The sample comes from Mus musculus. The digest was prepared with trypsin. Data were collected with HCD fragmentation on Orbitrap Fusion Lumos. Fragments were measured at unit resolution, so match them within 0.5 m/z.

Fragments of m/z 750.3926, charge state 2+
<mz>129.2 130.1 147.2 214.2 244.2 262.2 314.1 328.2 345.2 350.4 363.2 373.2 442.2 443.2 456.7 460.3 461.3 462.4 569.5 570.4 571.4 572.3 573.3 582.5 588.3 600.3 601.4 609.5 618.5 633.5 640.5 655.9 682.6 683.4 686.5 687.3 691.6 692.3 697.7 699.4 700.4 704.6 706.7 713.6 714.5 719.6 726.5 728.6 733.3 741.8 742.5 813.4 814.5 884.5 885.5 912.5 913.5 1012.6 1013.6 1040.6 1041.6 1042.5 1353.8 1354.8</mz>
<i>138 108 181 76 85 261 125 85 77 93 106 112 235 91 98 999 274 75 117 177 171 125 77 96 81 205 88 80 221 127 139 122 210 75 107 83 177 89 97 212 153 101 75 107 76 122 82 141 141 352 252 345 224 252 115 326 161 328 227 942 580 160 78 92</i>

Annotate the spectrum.
147.2 -> y(1) +K, 262.2 -> y(2) +D, 363.2 -> y(3) +T, 460.3 -> y(4) +P, 588.3 -> y(5) +Q, 244.2 -> b(2) +RS, 373.2 -> b(3) +E, 600.3 -> b(6) +GAV, 699.4 -> b(7) +V, 350.4 -> b(7)++, 813.4 -> b(8) +N, 912.5 -> b(9) +V, 456.7 -> b(9)++, 1040.6 -> b(10) +Q, 569.5 -> b(11)++ +P, 1353.8 -> b(13) +TD, 442.2 -> y(4)-H2O, 570.4 -> y(5)-H2O, 129.2 -> a(1), 884.5 -> a(9), 1012.6 -> a(10), 741.8 -> precursor-H2O++, 461.3 -> y(4) isotope, 601.4 -> b(6) isotope, 814.5 -> b(8) isotope, 913.5 -> b(9) isotope, 1041.6 -> b(10) isotope

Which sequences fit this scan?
{"RSEGAVVNVQPTDK": "confident"}

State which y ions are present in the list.
y1, y2, y3, y4 and y5.

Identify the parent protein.
Immunoglobulin superfamily member 3 (Igsf3, Q6ZQA6), residues 266 to 279.

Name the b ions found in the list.
b2, b3, b6, b7, b8, b9, b10, b11 and b13.